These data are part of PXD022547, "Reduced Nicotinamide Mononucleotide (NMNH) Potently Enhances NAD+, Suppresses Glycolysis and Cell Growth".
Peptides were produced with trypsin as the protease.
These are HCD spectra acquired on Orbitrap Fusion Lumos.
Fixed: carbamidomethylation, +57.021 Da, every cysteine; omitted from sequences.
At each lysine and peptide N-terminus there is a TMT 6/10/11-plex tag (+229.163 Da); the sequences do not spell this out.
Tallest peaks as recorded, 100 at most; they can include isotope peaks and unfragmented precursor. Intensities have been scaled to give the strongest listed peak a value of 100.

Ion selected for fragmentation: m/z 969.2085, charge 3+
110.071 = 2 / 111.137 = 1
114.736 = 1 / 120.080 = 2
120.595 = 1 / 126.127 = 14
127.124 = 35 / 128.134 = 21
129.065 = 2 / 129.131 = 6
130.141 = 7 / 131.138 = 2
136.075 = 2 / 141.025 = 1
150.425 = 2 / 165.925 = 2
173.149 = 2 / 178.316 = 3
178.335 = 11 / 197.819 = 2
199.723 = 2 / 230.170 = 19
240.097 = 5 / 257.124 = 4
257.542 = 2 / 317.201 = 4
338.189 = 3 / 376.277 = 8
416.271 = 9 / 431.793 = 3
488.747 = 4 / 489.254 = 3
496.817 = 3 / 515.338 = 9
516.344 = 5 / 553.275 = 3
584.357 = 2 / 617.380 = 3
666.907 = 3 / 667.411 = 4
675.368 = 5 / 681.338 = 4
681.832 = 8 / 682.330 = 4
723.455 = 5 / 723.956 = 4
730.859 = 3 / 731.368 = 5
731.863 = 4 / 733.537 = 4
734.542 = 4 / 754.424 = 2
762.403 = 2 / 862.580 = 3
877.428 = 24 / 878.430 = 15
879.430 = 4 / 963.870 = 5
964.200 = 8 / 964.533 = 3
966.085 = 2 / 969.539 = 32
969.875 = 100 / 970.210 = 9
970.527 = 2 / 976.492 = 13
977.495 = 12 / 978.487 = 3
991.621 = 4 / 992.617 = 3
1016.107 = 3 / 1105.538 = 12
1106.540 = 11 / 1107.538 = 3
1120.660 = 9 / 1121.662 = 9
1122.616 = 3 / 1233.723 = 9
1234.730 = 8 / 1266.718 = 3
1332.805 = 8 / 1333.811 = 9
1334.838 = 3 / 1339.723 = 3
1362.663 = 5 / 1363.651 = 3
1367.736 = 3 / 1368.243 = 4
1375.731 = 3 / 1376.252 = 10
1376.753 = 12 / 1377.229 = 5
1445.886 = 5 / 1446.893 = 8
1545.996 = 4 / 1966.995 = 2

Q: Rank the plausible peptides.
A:
#1 SVVCSDVEQQVIVIEEEKK (99%)

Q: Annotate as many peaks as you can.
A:
- 376.277: y1
- 733.537: y2
- 862.580: y3
- 431.793: y3^2+
- 991.621: y4
- 1120.660: y5
- 1233.723: y6
- 617.380: y6^2+
- 1332.805: y7
- 666.907: y7^2+
- 1445.886: y8
- 723.455: y8^2+
- 317.201: b1
- 416.271: b2
- 515.338: b3
- 675.368: b4
- 762.403: b5
- 877.428: b6
- 976.492: b7
- 1105.538: b8
- 257.124: internal-QQ
- 230.170: cleaved tag
- 126.127: reporter ion
- 127.124: reporter ion
- 128.134: reporter ion
- 129.131: reporter ion
- 130.141: reporter ion
- 131.138: reporter ion
- 516.344: b3 13C
- 667.411: y7^2+ 13C
- 723.956: y8^2+ 13C
- 878.430: b6 13C
- 879.430: b6 13C2
- 977.495: b7 13C
- 992.617: y4 13C
- 1106.540: b8 13C
- 1107.538: b8 13C2
- 1121.662: y5 13C
- 1234.730: y6 13C
- 1333.811: y7 13C
- 1446.893: y8 13C

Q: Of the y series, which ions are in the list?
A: y1, y2, y3, y4, y5, y6, y7 and y8.

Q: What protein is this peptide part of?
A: Probable ATP-dependent RNA helicase DDX46 (DDX46, Q7L014), residues 587 to 605.

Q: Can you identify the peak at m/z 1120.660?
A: At m/z 1120.660 the ion is y5, which denotes the last 5 residues (EEEKK), charge 1+.